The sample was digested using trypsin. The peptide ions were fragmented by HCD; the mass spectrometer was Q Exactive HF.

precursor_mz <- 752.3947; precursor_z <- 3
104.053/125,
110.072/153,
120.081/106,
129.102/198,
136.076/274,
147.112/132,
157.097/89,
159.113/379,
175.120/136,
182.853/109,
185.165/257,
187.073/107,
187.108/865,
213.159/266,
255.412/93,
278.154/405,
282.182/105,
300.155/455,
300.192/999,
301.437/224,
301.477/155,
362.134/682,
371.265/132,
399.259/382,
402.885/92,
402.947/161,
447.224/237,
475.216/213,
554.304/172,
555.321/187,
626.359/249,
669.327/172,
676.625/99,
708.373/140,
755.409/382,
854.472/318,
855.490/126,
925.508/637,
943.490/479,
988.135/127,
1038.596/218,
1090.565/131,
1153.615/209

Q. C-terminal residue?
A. Lysine, symbol K.

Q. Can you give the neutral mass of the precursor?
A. 2254.162 Da [(m/z − 1.00728) × 3].

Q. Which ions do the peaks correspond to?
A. 104.053 imm M; 110.072 imm H; 129.102 y1-H2O; 147.112 y1; 157.097 int(VG); 159.113 a2; 185.165 int(VL-CO); 187.108 b2; 213.159 int(VL); 282.182 b3-H2O; 300.155 int(DIA); 300.192 b3; 371.265 a4; 399.259 b4; 555.321 y5; 626.359 y6; 755.409 y7; 854.472 y8; 925.508 y9; 1038.596 y10; 1153.615 y11

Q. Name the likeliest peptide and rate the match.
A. SVLVVGMGNSGTDIAVEASHLAK (confidence 99%)

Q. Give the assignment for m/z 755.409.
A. It is y7 at m/z 755.409: the last 7 residues (EASHLAK), charge 1+.

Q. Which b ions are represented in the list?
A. b2, b3 and b4.

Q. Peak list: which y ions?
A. y1, y5, y6, y7, y8, y9, y10 and y11.